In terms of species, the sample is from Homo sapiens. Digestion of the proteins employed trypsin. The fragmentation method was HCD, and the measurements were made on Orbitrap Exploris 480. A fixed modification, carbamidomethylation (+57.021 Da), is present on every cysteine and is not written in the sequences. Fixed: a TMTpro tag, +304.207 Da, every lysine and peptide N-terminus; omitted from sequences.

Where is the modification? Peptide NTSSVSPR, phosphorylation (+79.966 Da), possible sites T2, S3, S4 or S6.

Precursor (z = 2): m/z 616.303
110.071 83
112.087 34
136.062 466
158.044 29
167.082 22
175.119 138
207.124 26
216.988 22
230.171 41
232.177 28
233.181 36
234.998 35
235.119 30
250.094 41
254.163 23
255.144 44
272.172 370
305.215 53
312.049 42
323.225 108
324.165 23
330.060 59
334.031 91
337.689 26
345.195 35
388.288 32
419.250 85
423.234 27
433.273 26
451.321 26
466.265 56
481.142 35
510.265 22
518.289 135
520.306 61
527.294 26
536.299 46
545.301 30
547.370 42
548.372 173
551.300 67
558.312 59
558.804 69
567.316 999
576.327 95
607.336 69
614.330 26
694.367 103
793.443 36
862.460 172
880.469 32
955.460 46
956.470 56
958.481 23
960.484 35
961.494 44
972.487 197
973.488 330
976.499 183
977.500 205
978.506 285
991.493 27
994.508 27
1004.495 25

S6 carries the modification: NTSSVS(ph)PR. The ion evidence from b4 at 694.367 and b5 at 793.443 matches a modified S6 and not a modification on S4. ion(s): b3 at 607.336, b4 at 694.367 and b5 at 793.443 | fits: S6 | does not fit: S3. b2 at 520.306, b3 at 607.336 and b4 at 694.367 can be explained by S6 but not by T2.

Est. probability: 0.99
Ions assigned: 567.316 is prec-H3PO4²⁺ | 272.172 is y2 | 862.460 is b6-H3PO4 | 175.119 is y1 | 694.367 is b4 | 607.336 is b3 | 520.306 is b2 | 305.215 is cleaved tag | 255.144 is y2-NH3 | 793.443 is b5 | 112.087 is immonium R-NH3 | 527.294 is y5-H3PO4 | 614.330 is y6-H3PO4 | 254.163 is y2-H2O